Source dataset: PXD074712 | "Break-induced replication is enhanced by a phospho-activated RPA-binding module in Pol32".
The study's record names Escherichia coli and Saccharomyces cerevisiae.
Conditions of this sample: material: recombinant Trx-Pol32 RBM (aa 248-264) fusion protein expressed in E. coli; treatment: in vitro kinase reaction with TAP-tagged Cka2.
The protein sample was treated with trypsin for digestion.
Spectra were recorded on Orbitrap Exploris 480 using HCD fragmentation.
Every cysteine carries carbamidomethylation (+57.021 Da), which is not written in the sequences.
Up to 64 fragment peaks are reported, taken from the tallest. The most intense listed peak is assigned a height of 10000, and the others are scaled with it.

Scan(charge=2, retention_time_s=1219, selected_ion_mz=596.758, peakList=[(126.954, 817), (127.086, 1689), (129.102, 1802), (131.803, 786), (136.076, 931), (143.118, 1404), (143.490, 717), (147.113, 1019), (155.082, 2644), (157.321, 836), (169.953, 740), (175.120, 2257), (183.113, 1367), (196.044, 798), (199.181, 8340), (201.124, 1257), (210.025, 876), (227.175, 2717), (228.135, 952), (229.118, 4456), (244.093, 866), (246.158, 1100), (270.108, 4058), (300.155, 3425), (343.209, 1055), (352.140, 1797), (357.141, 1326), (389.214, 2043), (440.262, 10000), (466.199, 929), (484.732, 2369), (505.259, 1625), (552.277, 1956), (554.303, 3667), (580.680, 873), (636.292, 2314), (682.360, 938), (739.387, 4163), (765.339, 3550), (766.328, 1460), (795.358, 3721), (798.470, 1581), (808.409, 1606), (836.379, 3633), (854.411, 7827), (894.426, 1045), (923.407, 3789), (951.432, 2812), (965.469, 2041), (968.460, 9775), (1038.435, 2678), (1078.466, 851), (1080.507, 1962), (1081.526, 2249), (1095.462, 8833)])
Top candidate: PGDSAEMMQAR
Reliability: almost certain, 99%
Mods: none | Chemical formula: C46H77N15O18S2 | Explained intensity: 28% | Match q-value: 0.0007 | Species: Escherichia coli | Termini: one end was not made by the enzyme | Order taken from the database: M8-Q9
Annotated peaks: a2+ (127.09), b2+ (155.08), y1+ (175.12), y2+ (246.16), b3+ (270.11), b4+ (357.14), y4+ (505.26), y5+ (636.29), y6+ (765.34), y7+ (836.38), y8+ (923.41), y9+ (1038.44), y10+ (1095.46)